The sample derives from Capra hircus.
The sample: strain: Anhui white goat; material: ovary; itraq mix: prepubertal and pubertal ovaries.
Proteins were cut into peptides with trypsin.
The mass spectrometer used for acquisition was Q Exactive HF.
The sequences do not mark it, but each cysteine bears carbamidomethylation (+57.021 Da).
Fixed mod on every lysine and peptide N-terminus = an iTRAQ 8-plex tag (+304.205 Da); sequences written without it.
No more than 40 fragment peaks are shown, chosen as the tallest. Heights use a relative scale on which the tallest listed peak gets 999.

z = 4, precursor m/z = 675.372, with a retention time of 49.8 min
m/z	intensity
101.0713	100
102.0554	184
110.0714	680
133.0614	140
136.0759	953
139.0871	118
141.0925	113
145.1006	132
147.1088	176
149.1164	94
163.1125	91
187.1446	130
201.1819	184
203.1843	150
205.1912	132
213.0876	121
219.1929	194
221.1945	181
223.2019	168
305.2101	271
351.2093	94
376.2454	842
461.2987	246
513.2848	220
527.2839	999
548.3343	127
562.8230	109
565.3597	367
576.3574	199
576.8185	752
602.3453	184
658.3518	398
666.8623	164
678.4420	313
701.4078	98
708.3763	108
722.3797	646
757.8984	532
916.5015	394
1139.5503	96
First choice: APEVSQHVYQAYETILKN
Confidence: secure, 99%
Other contenders: none found
PTMs: only the fixed ones; Molecular formula: C108[13C]14H192N30[15N]2O36; Matched intensity: 71%; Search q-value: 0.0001; Order not fixed by the main ion series: P2-E3, S5-Q6, Y12-I15
Annotated peaks: 133.06 [y1], 565.36 [y2], 678.44 [y3], 376.25 [b1], 602.35 [b3], 701.41 [b4], 916.50 [b6], 527.28 [b7 2+], 576.82 [b8 2+], 658.35 [b9 2+], 722.38 [b10 2+], 757.90 [b11 2+], 548.33 [y2-NH3], 101.07 [immonium Q], 102.06 [immonium E], 110.07 [immonium H], 136.08 [immonium Y], 305.21 [tag ion]